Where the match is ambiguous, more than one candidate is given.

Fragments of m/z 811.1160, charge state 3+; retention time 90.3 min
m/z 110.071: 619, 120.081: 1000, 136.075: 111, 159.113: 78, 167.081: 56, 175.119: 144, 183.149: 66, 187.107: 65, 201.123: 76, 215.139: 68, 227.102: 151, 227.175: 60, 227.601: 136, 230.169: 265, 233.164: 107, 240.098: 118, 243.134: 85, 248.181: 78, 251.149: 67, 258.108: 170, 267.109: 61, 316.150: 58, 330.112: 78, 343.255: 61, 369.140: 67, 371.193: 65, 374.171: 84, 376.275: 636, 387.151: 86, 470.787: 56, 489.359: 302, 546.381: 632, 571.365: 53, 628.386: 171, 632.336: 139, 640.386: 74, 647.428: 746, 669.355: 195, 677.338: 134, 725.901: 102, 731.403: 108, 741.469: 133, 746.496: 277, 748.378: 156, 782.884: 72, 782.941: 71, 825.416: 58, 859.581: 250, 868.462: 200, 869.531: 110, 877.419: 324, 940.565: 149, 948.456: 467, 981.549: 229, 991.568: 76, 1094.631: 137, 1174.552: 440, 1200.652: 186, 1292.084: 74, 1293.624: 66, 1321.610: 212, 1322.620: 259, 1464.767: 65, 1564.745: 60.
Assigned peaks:
110.071: imm. H
175.119: y1
230.169: cleaved tag
343.255: b1
374.171: y3-NH3
571.365: b3
628.386: b4
632.336: y5
669.355: b10²⁺
725.901: b11²⁺
731.403: y6
741.469: b5
868.462: y7
869.531: b6
940.565: b7
981.549: y8
1094.631: y9
1200.652: b9
Proposed peptides:
- [TMT6plex]-LEVGIQAMEHLIHVLQTDR - 0.99
Chemical formula: C104[13C]4H180N29[15N]O31S | Calculated monoisotopic mass: 2430.3256 Da | Explained intensity: 27% | Bonds covered: 13 of 18 | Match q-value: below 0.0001 | Source protein: General vesicular transport factor p115 (Uso1, Q9Z1Z0) | Order not shown by the fragments: E2-V3, M8-E9, L15-D18

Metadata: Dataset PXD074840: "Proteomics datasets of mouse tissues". Sample origin: Mus musculus. Recorded for this sample: strain: C57BL/6N; sex: male and female mixed in TMT set. Proteins were subjected to digestion with trypsin. Instrument: Orbitrap Exploris 240 (fragmentation by HCD).